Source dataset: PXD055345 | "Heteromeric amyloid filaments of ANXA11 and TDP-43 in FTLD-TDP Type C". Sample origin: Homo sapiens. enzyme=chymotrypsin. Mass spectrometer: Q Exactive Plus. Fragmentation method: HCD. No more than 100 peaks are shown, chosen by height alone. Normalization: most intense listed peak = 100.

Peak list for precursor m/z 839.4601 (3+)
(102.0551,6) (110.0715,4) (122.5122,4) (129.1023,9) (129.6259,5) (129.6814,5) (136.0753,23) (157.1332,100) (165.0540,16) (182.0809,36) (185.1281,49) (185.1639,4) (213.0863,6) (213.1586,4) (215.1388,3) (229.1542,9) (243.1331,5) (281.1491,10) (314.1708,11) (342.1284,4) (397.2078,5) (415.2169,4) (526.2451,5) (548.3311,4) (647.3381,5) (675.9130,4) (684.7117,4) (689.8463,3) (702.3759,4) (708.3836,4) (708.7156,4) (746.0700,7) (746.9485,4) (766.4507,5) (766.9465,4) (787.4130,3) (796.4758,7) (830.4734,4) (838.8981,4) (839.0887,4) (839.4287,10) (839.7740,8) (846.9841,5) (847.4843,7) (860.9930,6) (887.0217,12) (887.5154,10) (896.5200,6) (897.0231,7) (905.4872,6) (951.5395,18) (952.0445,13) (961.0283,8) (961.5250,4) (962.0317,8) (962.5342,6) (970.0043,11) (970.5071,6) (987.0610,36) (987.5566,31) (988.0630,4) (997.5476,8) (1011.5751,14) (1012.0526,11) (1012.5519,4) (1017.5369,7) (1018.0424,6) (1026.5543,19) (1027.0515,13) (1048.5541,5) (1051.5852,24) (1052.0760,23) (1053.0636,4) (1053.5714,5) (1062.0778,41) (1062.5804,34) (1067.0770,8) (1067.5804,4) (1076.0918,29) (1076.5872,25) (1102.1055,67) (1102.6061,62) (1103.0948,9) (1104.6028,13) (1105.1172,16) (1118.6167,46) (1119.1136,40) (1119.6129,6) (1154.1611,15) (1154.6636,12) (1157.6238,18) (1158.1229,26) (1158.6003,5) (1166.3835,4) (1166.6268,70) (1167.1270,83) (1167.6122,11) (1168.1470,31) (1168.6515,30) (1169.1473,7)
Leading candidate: AIETEAELQRVQKVRELELVY
How sure: 99%
Competing matches: none in contention
Molecular formula: C111H186N30O36
Theoretical neutral mass: 2515.3646 Da
Precursor error: -2.4 ppm
Protein match: Major vault protein (MVP, Q14764)
Location: 752-772
Protein's organism: Homo sapiens
Residues the ladder does not order: A1-I2, R10-L17
Annotated peaks: 102.0551 -> Imm-E; 136.0753 -> Imm-Y; 157.1332 -> a2+; 182.0809 -> y1+; 185.1281 -> b2+; 185.1639 -> int(LV-CO); 213.1586 -> int(LV); 215.1388 -> int(IE-CO); 243.1331 -> int(IE); 281.1491 -> y2+; 314.1708 -> b3+; 397.2078 -> b4-H2O+; 415.2169 -> b4+; 526.2451 -> b5-H2O+; 766.4507 -> y12++; 766.9465 -> y12++ isotope; 830.4734 -> y13++; 887.0217 -> y14++; 887.5154 -> y14++ isotope; 951.5395 -> y15++; 952.0445 -> y15++ isotope; 987.0610 -> y16++; 987.5566 -> y16++ isotope; 988.0630 -> y16++ 2nd isotope; 997.5476 -> b17++; 1051.5852 -> y17++; 1053.0636 -> b18-H2O++; 1053.5714 -> b18-H2O++ isotope; 1062.0778 -> b18++; 1062.5804 -> b18++ isotope; 1102.1055 -> y18++; 1102.6061 -> y18++ isotope; 1118.6167 -> b19++; 1119.1136 -> b19++ isotope; 1119.6129 -> b19++ 2nd isotope; 1157.6238 -> y19-H2O++; 1158.1229 -> y19-H2O++ isotope; 1166.6268 -> y19++; 1167.1270 -> y19++ isotope; 1168.1470 -> b20++; 1168.6515 -> b20++ isotope; 1169.1473 -> b20++ 2nd isotope